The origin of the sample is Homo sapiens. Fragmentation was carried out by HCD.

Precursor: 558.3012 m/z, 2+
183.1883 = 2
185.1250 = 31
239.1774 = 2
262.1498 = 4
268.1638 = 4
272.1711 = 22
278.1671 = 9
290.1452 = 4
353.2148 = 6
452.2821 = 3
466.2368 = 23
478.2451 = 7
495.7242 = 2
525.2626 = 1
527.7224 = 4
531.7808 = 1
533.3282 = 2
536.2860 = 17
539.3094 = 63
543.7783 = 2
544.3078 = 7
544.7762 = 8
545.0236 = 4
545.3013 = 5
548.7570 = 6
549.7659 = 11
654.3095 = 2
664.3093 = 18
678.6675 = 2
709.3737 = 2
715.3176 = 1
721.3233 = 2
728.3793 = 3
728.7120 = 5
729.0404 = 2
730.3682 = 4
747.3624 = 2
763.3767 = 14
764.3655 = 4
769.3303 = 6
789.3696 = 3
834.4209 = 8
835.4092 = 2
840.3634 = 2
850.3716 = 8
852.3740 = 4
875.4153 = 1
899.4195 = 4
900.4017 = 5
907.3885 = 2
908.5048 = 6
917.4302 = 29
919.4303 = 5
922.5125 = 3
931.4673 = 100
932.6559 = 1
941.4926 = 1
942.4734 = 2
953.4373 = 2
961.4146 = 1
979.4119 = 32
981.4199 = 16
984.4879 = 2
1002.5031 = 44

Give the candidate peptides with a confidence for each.
LAPAVGGYPDR
Certainty: 90%

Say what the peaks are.
y(9) at 931.4673; y(10) at 1002.5031; b(2) at 185.1250; y(9)^2 at 466.2368; y(6) at 664.3093; y(7) at 763.3767; y(8) at 834.4209; b(4) at 353.2148; y(2) at 290.1452; b(5) at 452.2821; y(10)-18 at 984.4879

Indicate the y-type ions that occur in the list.
y2, y6, y7, y8, y9 and y10.